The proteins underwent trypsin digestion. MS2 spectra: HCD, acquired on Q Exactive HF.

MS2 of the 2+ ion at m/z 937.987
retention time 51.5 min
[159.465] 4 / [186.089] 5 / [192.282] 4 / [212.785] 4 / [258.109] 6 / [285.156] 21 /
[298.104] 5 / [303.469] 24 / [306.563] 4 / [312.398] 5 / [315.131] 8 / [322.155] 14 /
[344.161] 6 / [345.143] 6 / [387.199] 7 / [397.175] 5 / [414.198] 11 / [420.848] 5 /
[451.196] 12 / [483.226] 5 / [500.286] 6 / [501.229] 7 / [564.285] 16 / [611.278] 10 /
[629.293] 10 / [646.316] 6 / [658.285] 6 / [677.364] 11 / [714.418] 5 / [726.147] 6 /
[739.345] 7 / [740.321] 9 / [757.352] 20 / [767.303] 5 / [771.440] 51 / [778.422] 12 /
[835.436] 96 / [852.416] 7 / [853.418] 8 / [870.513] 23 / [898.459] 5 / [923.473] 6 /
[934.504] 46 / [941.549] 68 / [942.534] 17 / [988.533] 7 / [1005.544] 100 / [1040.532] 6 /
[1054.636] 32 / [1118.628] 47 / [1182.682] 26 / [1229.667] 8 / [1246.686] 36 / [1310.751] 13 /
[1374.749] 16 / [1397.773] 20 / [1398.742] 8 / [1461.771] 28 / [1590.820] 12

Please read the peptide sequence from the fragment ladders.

The precursor m/z of 937.987 at charge 2+ translates to a neutral mass of 1873.959 Da.

y series, read from the C-terminus, starting from water plus a proton (19.018):
y2 322.155: +303.137 = a gap that could be M(+15.99) + R
y3 451.196: +129.041 = E
y4 564.285: +113.089 = L/I
y5 677.364: +113.079 = L/I
y6 778.422: +101.058 = T
y7 835.436: +57.014 = G
y8 934.504: +99.068 = V
y9 1005.544: +71.040 = A
y10 1118.628: +113.084 = L/I
y11 1246.686: +128.058 = Q
y12 1374.749: +128.063 = Q
y13 1461.771: +87.022 = S
y14 1590.820: +129.049 = E
Remainder from the last y ion to MH+: 284.15 = a gap that could be F + H, or Q + R

b series, read from the N-terminus, beginning at a proton (1.007):
b(n) 285.156: +284.149 = a gap that could be Q + R
b(n) 414.198: +129.042 = E
b(n) 501.229: +87.031 = S
b(n) 629.293: +128.064 = Q
b(n) 757.352: +128.059 = Q
b(n) 1040.532: +283.180 = an unassigned stretch

What the steps support is {284.149}ESQQLAVGTLLE{303.137}; they leave the rest open. Mass does not tell L from I, so L stands for either.

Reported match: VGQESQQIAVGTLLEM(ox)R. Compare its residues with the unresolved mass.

284.149 Da is VGQ, whose residues add up to 284.148.
303.137 Da is M(ox)R, whose residues add up to 303.137.
Its calculated mass is 1873.957 Da, and the precursor gives 1873.959.

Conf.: 99%
Fragment assignments: {"1005.544": "y9", "835.436": "y7", "941.549": "y9-CH4SO", "771.440": "y7-CH4SO", "1118.628": "y10", "934.504": "y8", "1246.686": "y11", "1461.771": "y13", "1182.682": "y11-CH4SO", "285.156": "b3", "1397.773": "y13-CH4SO", "757.352": "b7", "1374.749": "y12", "564.285": "y4", "322.155": "y2", "1310.751": "y12-CH4SO", "778.422": "y6", "1590.820": "y14", "451.196": "y3", "677.364": "y5", "414.198": "b4", "611.278": "b6-H2O", "629.293": "b6", "740.321": "b7-NH3", "315.131": "internal-GQE", "1229.667": "y11-NH3", "853.418": "b8-NH3", "852.416": "b8-H2O", "501.229": "b5", "739.345": "b7-H2O", "387.199": "y3-CH4SO", "1040.532": "b10", "258.109": "internal-QE", "923.473": "b9-H2O", "345.143": "internal-QES", "500.286": "y4-CH4SO", "483.226": "b5-H2O", "714.418": "y6-CH4SO", "186.089": "internal-GQ", "397.175": "b4-NH3"}